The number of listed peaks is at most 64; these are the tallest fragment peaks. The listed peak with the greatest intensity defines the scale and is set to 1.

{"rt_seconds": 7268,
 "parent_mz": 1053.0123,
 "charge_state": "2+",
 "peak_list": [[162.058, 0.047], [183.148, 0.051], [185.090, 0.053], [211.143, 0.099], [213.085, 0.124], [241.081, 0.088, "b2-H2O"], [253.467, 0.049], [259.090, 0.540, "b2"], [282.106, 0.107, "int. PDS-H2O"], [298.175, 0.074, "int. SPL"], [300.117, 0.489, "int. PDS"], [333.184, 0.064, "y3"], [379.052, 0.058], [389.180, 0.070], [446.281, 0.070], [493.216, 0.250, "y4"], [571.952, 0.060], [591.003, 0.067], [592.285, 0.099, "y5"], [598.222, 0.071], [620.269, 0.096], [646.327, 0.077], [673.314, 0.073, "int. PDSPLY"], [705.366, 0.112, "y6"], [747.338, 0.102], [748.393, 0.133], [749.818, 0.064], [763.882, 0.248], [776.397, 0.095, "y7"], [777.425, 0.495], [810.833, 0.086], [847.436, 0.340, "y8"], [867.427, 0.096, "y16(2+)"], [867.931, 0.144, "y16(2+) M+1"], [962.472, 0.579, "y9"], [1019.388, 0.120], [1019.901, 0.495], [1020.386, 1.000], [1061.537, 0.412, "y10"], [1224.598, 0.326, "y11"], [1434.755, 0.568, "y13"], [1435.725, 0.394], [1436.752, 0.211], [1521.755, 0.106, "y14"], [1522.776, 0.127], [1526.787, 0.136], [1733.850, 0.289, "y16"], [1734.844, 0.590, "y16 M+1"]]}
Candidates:
1. EEIPDSPLYVDAALVC(cam)TGR	0.99
PTMs: carbamidomethylation on C16 | Elemental formula: C91H145N23O32S | Calculated monoisotopic mass: 2104.0147 Da | Matched intensity: 54% | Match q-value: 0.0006

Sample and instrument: The sample was digested using trypsin. MS2 spectra: HCD, acquired on Q Exactive.